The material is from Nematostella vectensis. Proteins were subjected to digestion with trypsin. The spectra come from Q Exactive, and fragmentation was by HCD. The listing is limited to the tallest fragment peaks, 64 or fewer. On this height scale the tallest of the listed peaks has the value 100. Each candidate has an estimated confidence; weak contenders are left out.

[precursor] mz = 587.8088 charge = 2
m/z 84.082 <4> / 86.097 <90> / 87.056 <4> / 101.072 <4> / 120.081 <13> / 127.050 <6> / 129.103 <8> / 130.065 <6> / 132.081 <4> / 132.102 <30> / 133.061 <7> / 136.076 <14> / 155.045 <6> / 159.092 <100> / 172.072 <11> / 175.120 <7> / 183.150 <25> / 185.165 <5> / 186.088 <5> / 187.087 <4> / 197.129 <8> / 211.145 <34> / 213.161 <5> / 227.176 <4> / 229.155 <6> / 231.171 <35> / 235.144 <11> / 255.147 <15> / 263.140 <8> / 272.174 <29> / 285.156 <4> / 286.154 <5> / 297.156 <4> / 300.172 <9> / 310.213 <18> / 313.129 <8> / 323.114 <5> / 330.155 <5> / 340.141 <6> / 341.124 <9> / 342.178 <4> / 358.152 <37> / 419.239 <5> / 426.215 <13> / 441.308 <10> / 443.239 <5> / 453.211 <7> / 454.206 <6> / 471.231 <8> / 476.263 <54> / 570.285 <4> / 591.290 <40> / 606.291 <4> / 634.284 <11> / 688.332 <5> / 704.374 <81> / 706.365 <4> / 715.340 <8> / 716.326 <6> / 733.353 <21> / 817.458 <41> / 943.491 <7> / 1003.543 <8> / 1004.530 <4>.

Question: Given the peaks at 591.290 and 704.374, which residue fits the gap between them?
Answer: The distance between the peaks is 113.084, which fits the residue mass of leucine or isoleucine (L/I), 113.084.

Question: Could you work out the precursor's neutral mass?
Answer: First m/z − 1.00728, then × 2: 1173.603 Da.

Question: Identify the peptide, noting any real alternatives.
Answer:
- GNWLLDGFPR - almost certain

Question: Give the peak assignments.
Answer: L/I immonium at 86.097 | N immonium at 87.056 | F immonium at 120.081 | b2-NH3 at 155.045 | W immonium at 159.092 | b2 at 172.072 | y1 at 175.120 | internal-LL at 227.176 | y2-NH3 at 255.147 | y2 at 272.174 | internal-WL at 300.172 | a3 at 330.155 | b3-H2O at 340.141 | b3-NH3 at 341.124 | b3 at 358.152 | y3 at 419.239 | a4 at 443.239 | b4-NH3 at 454.206 | b4 at 471.231 | y4 at 476.263 | y5 at 591.290 | y6 at 704.374 | y7 at 817.458 | y8 at 1003.543

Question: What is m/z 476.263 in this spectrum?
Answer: The peak at m/z 476.263 comes from y4, that is, the last 4 residues (GFPR), charge 1+.

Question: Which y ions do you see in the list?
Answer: y1, y2, y3, y4, y5, y6, y7 and y8.